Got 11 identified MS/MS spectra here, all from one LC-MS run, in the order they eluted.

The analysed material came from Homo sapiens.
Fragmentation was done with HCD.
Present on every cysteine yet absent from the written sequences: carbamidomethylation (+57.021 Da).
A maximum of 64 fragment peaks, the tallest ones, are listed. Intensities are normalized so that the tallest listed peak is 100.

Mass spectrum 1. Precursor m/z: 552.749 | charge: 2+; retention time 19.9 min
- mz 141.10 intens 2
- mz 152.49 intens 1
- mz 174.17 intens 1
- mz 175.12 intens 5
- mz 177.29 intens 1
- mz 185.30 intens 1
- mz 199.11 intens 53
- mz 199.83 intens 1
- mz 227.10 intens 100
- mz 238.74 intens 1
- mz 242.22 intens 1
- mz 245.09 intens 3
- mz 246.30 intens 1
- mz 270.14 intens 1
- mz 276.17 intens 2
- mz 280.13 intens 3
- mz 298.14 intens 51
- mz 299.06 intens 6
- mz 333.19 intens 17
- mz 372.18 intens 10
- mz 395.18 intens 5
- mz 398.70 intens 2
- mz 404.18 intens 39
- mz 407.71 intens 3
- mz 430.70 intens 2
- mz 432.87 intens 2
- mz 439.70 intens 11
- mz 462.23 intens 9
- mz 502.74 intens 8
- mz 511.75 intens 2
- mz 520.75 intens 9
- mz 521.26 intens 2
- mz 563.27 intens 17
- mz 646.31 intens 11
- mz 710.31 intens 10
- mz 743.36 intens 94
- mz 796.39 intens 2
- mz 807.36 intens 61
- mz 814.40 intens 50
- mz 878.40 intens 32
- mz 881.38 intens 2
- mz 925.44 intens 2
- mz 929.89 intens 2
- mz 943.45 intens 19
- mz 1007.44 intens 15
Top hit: PEAPM[Oxidation]TEGTR, 99%
Matched intensity: 92%
Cleavages seen: 9 of 9
Peak annotations:
175.12 y1
199.11 a2
227.10 b2
245.09 int. PM[Oxidation]
270.14 a3
276.17 y2
280.13 b3-18
298.14 b3
333.19 y3
372.18 y7-64(2+)
395.18 y7-18(2+)
404.18 y7(2+)
407.71 y8-64(2+)
430.70 y8-18(2+)
439.70 y8(2+)
462.23 y4
520.75 p-64(2+)
563.27 y5
710.31 y6
743.36 y7-64
807.36 y7
814.40 y8-64
878.40 y8
943.45 y9-64
1007.44 y9

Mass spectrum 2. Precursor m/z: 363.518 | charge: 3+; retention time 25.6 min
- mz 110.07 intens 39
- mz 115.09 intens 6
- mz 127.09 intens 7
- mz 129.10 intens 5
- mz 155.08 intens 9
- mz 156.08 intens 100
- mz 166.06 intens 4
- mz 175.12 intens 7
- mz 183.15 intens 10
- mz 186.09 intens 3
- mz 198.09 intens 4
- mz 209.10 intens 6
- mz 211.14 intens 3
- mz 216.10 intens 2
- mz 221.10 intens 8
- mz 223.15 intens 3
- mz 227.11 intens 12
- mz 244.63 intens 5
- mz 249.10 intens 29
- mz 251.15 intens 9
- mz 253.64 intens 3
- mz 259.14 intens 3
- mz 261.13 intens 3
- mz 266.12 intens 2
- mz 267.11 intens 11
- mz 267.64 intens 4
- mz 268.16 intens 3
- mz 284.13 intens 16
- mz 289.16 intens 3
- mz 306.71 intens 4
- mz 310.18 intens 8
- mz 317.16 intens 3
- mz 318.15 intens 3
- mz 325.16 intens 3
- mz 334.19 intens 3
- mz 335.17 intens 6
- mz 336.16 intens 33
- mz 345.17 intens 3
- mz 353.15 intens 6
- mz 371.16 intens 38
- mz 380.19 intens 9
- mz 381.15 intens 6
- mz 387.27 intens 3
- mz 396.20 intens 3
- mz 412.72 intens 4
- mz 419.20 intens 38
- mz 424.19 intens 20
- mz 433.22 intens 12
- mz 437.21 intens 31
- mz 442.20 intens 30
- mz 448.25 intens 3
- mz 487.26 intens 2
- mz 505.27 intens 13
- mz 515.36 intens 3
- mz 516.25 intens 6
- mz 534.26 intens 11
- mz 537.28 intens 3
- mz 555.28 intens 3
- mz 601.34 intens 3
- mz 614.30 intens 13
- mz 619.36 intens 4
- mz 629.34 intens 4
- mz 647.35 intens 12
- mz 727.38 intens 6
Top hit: EHLGPLASGAH, 99%
Matched intensity: 73%
Cleavages seen: 9 of 10
Peak annotations:
110.07 imm H
127.09 int. GP-28
155.08 int. GP
156.08 y1
183.15 int. PL-28
186.09 y4(2+)
198.09 int. ASG-18
209.10 y2-18
211.14 int. PL
216.10 int. ASG
223.15 int. HL-28
227.11 y2
249.10 b2-18
251.15 int. HL
266.12 y3-18
267.11 b2
267.64 b5(2+)
268.16 int. LGP
284.13 y3
353.15 y4-18
371.16 y4
380.19 b3
419.20 b4-18
424.19 y5-18
437.21 b4
442.20 y5
516.25 b5-18
534.26 b5
537.28 y6-18
555.28 y6
619.36 a6
629.34 b6-18
647.35 b6

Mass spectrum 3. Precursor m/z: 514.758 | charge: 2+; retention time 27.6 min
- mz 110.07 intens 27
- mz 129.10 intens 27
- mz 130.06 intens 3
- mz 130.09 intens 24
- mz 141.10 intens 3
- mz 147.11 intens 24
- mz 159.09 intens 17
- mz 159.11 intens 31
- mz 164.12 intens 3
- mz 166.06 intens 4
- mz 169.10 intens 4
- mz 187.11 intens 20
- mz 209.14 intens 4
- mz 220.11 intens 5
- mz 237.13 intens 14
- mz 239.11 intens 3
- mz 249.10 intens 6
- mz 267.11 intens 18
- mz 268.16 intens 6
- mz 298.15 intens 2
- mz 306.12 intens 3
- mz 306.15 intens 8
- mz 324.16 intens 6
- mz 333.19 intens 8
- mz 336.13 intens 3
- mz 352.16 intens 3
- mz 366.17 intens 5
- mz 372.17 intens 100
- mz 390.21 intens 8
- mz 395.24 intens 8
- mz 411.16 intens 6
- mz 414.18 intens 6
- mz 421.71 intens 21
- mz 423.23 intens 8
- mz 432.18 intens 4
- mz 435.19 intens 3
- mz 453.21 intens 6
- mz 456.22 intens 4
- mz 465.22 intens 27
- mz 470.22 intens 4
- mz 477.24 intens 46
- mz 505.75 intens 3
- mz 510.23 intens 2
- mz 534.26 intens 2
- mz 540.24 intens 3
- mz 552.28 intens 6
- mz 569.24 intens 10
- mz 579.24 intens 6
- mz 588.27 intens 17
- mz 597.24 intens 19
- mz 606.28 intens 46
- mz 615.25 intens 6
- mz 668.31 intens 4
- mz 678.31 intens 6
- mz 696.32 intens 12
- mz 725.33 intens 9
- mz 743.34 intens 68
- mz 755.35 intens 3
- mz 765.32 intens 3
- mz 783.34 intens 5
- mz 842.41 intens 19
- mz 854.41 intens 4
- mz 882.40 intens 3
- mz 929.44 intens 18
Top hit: VSVHESGWK, 99%
Matched intensity: 85%
Cleavages seen: 8 of 8
Peak annotations:
110.07 imm H
129.10 y1-18
130.09 y1-17
147.11 y1
159.09 imm W
159.11 a2
169.10 b2-18
187.11 b2
209.14 int. VH-28
237.13 int. VH
239.11 int. HE-28
249.10 int. HE-18
267.11 int. HE
268.16 b3-18
306.15 int. SVH-18
324.16 int. SVH
333.19 y2
366.17 int. VHE
372.17 y6(2+)
390.21 y3
395.24 a4
411.16 int. HESG
421.71 y7(2+)
423.23 b4
453.21 int. SVHE
456.22 y8-18(2+)
465.22 y8(2+)
477.24 y4
505.75 p-18(2+)
534.26 b5-18
552.28 b5
588.27 y5-18
606.28 y5
678.31 b7-18
725.33 y6-18
743.34 y6
842.41 y7
854.41 a8
882.40 b8
929.44 y8

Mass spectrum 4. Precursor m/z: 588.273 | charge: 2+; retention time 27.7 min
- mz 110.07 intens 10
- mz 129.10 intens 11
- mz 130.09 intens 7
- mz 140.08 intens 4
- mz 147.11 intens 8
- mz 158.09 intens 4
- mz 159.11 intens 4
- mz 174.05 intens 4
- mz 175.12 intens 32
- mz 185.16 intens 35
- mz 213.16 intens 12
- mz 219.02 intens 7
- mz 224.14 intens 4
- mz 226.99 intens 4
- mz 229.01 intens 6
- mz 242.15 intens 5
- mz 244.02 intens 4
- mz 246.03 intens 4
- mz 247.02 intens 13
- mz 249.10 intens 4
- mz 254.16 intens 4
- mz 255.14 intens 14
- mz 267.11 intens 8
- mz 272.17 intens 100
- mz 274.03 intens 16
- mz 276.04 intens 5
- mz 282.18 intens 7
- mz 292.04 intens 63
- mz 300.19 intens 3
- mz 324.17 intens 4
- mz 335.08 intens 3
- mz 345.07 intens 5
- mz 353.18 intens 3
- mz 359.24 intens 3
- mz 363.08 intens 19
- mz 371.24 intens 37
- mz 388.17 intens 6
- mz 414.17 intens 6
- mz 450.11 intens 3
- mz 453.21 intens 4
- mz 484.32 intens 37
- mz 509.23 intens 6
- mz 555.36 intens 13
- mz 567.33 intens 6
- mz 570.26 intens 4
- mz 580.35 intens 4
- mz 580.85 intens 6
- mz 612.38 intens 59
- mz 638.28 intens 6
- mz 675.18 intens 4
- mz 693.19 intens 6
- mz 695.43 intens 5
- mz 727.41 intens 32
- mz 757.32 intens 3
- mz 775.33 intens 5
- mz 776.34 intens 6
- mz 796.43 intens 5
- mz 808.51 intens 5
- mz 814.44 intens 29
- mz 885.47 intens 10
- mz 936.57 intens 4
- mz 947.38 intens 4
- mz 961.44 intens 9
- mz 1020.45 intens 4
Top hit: [Carbamyl]-SCASDGALVPR, 99%
Matched intensity: 56%
Cleavages seen: 9 of 10
Peak annotations:
158.09 y1-17
175.12 y1
185.16 int. LV-28
213.16 int. LV
242.15 int. GAL
254.16 y2-18
255.14 y2-17
272.17 y2
371.24 y3
484.32 y4
555.36 y5
612.38 y6
727.41 y7
796.43 y8-18
814.44 y8
885.47 y9

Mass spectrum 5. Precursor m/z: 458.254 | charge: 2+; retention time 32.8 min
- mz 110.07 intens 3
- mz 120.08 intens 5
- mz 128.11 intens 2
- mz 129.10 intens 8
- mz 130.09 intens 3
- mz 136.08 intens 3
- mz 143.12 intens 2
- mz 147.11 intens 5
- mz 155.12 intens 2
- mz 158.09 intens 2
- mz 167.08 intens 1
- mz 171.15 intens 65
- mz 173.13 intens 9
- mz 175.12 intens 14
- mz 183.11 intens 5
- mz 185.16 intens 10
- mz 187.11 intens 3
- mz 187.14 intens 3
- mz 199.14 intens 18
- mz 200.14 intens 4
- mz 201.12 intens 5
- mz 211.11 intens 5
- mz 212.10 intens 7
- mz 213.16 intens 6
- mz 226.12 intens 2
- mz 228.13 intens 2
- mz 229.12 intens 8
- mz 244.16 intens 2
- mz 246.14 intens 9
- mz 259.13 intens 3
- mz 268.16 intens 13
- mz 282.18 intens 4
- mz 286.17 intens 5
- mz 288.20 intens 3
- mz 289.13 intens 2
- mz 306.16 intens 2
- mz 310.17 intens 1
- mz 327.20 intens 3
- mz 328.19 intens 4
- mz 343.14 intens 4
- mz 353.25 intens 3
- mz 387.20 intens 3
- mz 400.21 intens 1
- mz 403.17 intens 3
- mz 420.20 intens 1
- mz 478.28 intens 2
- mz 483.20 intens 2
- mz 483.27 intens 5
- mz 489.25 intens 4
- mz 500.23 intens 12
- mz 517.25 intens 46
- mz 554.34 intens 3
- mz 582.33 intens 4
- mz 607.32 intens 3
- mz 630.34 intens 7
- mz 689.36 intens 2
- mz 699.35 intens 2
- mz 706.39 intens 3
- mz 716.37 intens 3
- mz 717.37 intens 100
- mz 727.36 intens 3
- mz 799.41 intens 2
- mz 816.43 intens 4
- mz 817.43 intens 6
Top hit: VVSLPNMR, 99%
Matched intensity: 67%
Cleavages seen: 6 of 7
Peak annotations:
158.09 y1-17
171.15 a2
173.13 int. SL-28
175.12 y1
183.11 int. SL-18
187.11 int. VS
199.14 b2
201.12 int. SL
259.13 y4(2+)
268.16 b3-18
286.17 b3
289.13 y2-17
306.16 y2
343.14 int. PNM
400.21 y7-17(2+)
403.17 y3-17
420.20 y3
500.23 y4-17
517.25 y4
630.34 y5
699.35 y6-18
717.37 y6
799.41 y7-17

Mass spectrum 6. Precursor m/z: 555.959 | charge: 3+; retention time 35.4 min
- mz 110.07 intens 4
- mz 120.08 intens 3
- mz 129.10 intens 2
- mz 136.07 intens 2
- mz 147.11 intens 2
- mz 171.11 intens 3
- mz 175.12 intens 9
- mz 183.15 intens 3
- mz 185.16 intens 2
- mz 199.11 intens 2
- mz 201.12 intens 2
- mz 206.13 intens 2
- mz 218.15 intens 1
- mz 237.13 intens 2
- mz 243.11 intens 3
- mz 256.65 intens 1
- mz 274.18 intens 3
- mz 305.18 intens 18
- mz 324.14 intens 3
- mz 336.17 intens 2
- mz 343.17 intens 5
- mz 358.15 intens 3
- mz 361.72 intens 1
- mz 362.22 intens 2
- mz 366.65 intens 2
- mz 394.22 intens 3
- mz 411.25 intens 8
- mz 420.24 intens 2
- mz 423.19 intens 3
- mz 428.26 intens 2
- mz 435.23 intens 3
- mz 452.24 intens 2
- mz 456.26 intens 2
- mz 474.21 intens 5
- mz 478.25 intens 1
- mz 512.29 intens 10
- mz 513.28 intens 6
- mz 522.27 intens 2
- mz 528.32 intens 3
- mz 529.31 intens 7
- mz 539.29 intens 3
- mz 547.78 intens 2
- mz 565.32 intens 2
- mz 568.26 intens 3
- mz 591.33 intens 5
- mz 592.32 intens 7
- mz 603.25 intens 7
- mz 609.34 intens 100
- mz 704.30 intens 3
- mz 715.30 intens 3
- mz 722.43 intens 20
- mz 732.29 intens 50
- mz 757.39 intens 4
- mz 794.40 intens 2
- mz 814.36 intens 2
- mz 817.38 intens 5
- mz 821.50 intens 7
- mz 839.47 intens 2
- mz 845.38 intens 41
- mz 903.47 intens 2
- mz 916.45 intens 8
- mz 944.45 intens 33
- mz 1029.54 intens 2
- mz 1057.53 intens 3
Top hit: RADMEELVIPTHVR, 99%
Matched intensity: 83%
Cleavages seen: 11 of 13
From protein: Left-right determination factor 1 (LEFTY1, O75610)
Peak annotations:
110.07 imm H
171.11 int. PT-28
175.12 y1
199.11 int. PT
206.13 y3(2+)
237.13 int. HV
256.65 y4(2+)
274.18 y2
305.18 y5(2+)
336.17 int. PTH
343.17 b3
361.72 y6(2+)
366.65 b6(2+)
394.22 y3-17
411.25 y3
423.19 b7(2+)
435.23 int. PTHV
474.21 b4
512.29 y4
591.33 y5-18
592.32 y5-17
603.25 b5
609.34 y5
704.30 a6
722.43 y6
732.29 b6
817.38 a7
821.50 y7
845.38 b7
916.45 a8
944.45 b8
1029.54 a9
1057.53 b9

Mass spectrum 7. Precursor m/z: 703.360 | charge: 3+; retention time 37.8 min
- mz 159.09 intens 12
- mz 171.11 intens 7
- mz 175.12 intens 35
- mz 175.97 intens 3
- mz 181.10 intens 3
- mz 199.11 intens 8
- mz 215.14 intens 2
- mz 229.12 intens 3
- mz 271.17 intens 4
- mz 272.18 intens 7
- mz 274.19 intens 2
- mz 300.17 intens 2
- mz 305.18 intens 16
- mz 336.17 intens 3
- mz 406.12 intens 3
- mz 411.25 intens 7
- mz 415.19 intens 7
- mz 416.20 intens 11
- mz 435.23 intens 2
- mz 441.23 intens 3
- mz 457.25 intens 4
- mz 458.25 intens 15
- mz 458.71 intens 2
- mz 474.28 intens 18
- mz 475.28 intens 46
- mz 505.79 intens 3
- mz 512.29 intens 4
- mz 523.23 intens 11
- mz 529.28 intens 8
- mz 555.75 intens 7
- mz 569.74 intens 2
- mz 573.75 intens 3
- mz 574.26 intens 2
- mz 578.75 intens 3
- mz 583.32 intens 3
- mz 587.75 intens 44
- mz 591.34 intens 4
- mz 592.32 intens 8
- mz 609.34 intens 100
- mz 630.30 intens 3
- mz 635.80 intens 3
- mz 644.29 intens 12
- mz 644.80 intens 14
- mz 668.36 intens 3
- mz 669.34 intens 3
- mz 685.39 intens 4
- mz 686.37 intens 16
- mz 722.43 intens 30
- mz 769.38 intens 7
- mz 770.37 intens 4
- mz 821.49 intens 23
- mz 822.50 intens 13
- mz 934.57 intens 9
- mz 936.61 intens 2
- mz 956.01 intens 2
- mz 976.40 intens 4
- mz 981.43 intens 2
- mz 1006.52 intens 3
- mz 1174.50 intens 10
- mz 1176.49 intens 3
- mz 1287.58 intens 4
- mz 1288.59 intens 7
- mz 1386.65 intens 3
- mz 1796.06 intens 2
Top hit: PTLDRADM[Oxidation]EELVIPTHVR, 99%
Matched intensity: 59%
Cleavages seen: 13 of 17
From protein: Left-right determination factor 1 (LEFTY1, O75610)
Peak annotations:
171.11 a2
175.12 y1
181.10 b2-18
199.11 b2
215.14 int. TL
229.12 int. LD
274.19 y2
305.18 y5(2+)
336.17 int. PTH
406.12 int. M[Oxidation]EE
411.25 y3
435.23 int. PTHV
458.71 b8(2+)
512.29 y4
523.23 b9(2+)
578.75 b10-18(2+)
583.32 b5
587.75 b10(2+)
591.34 y5-18
592.32 y5-17
609.34 y5
722.43 y6
769.38 b7
821.49 y7
934.57 y8
1174.50 b10
1287.58 b11
1288.59 b11 isotope
1386.65 b12

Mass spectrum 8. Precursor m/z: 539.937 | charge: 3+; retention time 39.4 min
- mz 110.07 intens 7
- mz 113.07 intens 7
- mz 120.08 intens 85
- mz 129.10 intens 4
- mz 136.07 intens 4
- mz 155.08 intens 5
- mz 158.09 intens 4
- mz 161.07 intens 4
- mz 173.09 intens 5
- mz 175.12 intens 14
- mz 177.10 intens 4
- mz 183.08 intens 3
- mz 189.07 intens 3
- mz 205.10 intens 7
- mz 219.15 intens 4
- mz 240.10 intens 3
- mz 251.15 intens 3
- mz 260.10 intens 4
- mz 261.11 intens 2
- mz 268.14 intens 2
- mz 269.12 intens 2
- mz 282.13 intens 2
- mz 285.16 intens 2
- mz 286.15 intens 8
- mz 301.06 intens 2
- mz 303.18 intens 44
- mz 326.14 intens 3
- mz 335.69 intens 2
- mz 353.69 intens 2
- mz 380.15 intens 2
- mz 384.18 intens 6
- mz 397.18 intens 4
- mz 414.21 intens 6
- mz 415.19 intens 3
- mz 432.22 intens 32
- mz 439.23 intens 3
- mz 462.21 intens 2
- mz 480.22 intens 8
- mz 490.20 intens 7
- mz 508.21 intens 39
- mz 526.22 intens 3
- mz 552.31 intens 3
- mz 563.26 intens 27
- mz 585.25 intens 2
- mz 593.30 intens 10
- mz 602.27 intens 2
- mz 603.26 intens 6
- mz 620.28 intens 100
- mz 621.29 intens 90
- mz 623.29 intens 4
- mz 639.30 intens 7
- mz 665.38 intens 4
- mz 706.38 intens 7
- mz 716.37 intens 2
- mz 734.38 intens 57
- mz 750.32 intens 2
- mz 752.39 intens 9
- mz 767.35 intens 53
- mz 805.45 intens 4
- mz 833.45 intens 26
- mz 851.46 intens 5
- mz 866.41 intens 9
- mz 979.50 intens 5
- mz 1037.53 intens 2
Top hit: EASTHLLVFGMEQR, 99%
Matched intensity: 87%
Cleavages seen: 9 of 13
Peak annotations:
110.07 imm H
120.08 imm F
158.09 y1-17
161.07 int. GM-28
173.09 a2
175.12 y1
177.10 int. FG-28
183.08 b2-18
189.07 int. GM
205.10 int. FG
251.15 int. HL
282.13 y4(2+)
285.16 y2-18
286.15 y2-17
303.18 y2
326.14 int. STH
384.18 y6(2+)
397.18 int. ASTH
414.21 y3-18
415.19 y3-17
432.22 y3
439.23 int. STHL
508.21 b5-18
526.22 b5
563.26 y4
602.27 y5-18
603.26 y5-17
620.28 y5
621.29 b6-18
639.30 b6
734.38 b7-18
750.32 y6-17
752.39 b7
767.35 y6
833.45 b8-18
851.46 b8
866.41 y7
979.50 y8
1037.53 b10-18

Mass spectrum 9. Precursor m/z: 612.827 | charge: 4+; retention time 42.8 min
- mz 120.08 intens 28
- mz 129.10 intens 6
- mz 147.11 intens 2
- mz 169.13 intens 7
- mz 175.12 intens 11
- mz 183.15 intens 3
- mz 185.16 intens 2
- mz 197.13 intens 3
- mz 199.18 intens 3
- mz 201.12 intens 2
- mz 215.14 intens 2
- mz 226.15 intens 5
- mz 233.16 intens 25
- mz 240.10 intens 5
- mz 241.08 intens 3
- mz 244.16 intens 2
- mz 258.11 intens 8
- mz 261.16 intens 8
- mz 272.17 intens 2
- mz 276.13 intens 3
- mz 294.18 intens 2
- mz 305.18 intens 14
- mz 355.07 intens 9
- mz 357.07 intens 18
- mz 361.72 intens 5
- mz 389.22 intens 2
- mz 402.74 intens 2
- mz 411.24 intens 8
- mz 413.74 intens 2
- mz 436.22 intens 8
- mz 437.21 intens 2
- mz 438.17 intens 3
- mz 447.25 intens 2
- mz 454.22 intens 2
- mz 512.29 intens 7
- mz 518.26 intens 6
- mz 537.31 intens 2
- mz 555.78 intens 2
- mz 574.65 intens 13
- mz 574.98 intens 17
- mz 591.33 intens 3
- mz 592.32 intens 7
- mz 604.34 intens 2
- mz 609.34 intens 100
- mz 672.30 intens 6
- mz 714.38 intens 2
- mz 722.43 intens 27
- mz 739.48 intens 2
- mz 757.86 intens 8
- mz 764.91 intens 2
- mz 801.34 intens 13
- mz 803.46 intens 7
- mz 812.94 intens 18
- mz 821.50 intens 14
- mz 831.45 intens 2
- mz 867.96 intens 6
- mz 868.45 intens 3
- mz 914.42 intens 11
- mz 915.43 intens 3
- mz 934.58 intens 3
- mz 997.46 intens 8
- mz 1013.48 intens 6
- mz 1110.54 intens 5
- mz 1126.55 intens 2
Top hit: KEVPTLDRADMEELVIPTHVR, 90%
Matched intensity: 43%
Cleavages seen: 7 of 20
From protein: Left-right determination factor 1 (LEFTY1, O75610)
Peak annotations:
169.13 int. VP-28
175.12 y1
197.13 int. VP
215.14 int. TL
305.18 y5(2+)
361.72 y6(2+)
402.74 y7-17(2+)
411.24 y3
512.29 y4
591.33 y5-18
592.32 y5-17
609.34 y5
722.43 y6
757.86 b13(2+)
821.50 y7
934.58 y8

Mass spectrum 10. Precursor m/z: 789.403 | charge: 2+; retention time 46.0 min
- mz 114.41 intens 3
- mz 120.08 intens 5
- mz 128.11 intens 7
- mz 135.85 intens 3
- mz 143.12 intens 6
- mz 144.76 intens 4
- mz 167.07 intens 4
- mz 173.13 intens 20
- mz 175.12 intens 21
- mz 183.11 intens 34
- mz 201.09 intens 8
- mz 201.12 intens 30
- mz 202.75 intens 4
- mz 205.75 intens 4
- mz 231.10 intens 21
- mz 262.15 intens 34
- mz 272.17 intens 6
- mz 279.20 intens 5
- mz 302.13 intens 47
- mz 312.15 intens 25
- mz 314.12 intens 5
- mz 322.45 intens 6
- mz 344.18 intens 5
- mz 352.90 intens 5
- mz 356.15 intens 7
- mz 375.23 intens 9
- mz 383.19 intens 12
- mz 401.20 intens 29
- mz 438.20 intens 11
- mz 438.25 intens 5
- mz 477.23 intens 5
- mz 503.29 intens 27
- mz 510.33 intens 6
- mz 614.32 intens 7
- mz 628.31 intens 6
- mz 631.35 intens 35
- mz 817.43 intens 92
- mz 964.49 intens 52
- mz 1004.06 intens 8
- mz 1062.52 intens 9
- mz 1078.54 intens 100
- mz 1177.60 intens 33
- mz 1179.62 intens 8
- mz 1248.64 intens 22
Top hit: VTEAVNFWQQLSR, 99%
Matched intensity: 83%
Cleavages seen: 11 of 12
Peak annotations:
120.08 imm F
173.13 a2
175.12 y1
183.11 b2-18
201.09 int. EA
201.12 b2
231.10 int. TE
262.15 y2
302.13 int. TEA
312.15 b3-18
375.23 y3
383.19 b4-18
401.20 b4
503.29 y4
631.35 y5
817.43 y6
964.49 y7
1078.54 y8
1177.60 y9
1248.64 y10

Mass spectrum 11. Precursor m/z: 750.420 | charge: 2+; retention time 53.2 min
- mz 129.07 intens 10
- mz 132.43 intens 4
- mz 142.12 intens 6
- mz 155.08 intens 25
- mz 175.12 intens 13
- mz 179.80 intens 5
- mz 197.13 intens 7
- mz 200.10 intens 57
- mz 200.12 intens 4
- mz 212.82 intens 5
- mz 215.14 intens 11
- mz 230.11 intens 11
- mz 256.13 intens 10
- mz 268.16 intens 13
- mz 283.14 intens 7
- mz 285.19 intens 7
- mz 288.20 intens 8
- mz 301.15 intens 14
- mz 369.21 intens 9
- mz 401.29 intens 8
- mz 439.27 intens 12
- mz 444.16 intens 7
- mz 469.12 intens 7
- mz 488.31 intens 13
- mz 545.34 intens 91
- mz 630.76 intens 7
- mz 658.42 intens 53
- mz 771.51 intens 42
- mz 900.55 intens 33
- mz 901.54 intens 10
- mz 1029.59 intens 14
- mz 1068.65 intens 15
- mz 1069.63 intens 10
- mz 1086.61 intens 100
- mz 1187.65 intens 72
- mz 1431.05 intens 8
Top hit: GAALTGEQ[Deamidated]LLGSLLR, 99%
Matched intensity: 73%
Cleavages seen: 13 of 14
From protein: Left-right determination factor 1 (LEFTY1, O75610)
Peak annotations:
129.07 b2
175.12 y1
197.13 int. LT-18
200.10 b3
215.14 int. LT
288.20 y2
401.29 y3
488.31 y4
545.34 y5
658.42 y6
771.51 y7
900.55 y8
1029.59 y9
1086.61 y10
1187.65 y11